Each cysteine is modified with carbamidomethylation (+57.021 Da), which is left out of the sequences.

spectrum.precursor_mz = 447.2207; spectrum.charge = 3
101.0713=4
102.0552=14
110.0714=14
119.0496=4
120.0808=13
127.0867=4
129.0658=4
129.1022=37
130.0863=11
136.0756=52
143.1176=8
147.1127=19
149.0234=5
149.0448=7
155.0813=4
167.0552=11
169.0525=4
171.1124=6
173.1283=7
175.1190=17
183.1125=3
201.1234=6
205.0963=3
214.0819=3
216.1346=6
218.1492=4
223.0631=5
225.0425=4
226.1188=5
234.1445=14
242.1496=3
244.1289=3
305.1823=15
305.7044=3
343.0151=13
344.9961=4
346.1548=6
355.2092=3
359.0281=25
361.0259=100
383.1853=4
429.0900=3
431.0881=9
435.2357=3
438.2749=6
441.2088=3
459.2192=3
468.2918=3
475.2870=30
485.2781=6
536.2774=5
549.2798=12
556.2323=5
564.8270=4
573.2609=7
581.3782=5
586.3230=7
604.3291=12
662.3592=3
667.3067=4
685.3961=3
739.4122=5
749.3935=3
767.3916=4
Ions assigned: imm(E) at 102.06; y1-18 at 129.10; y1-17 at 130.09; imm(Y) at 136.08; y1 at 147.11; y4-17^2 at 201.12; a2 at 216.13; b2-18 at 226.12; y2 at 234.14; GLA internal at 242.15; b2 at 244.13; y3 at 305.18; b4 at 459.22; y5 at 475.29; b5-17 at 556.23; b5 at 573.26; y6-18 at 586.32; y6 at 604.33; y7 at 767.39
Match: DKNTNYEGLASK
P(correct): 99%
Next best: nothing close
PTMs: none
Calculated mass: 1338.6416 Da
Explained intensity: 41%
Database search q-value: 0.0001
Neutral mass: 1338.640 Da

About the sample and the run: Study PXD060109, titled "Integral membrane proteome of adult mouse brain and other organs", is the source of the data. The sample under study is from Mus musculus. Experimental condition: genotype: wild type; material: spleen; extract: integral membrane fraction (carbonate-extracted); time: adult. The enzyme used for digestion was trypsin.